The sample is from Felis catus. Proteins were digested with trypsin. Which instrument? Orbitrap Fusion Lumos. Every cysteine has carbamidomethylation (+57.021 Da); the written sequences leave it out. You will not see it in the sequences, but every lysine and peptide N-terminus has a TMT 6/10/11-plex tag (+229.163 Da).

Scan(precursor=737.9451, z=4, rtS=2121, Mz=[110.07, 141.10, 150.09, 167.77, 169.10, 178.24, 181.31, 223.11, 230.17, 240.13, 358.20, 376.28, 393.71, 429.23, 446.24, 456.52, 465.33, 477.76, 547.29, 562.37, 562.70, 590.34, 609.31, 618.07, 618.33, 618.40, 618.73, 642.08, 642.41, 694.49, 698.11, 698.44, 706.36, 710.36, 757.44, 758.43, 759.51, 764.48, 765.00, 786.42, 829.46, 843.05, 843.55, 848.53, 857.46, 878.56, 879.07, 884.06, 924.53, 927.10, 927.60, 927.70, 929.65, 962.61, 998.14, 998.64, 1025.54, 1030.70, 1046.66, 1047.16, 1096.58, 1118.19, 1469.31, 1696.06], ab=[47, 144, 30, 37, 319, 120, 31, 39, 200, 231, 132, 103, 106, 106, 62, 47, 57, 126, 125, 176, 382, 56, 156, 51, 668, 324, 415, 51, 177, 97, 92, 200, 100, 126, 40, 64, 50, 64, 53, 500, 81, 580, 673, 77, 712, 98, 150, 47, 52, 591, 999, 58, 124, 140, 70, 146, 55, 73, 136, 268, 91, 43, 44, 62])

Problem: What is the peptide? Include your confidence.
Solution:
* SETAPAAPAAPAPAEKTPVKK: secure

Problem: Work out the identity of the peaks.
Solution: 927.60 is y11++ iso1; 857.46 is b7+; 843.55 is y9++ iso1; 618.33 is b4+; 927.10 is y11++; 843.05 is y9++; 786.42 is b6+; 618.73 is y11+++ iso1; 618.40 is y11+++; 169.10 is internal AP; 1047.16 is y14++ iso1; 240.13 is internal APA; 230.17 is intact tag; 698.44 is y14+++ iso1; 562.37 is y9+++; 879.07 is y10++ iso1; 998.64 is y13++ iso1; 141.10 is internal AP-CO; 962.61 is y12++; 1046.66 is y14++; 547.29 is b3+; 929.65 is y4+; 376.28 is y1+; 878.56 is y10++; 694.49 is y6++; 698.11 is y14+++; 1096.58 is b10+; 829.46 is a7+; 1030.70 is y5+; 998.14 is y13++; 758.43 is a6+; 446.24 is b2+; 465.33 is y4++; 590.34 is a4+; 1025.54 is b9+; 642.08 is y12+++

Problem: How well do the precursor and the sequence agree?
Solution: Error in ppm: -0.2 (calculated m/z 737.9452).

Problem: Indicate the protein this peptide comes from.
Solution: H15 domain-containing protein (H1-4, A0ABI7XXE7), residues 2 to 22.

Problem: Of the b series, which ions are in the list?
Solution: b2, b3, b4, b6, b7, b9 and b10.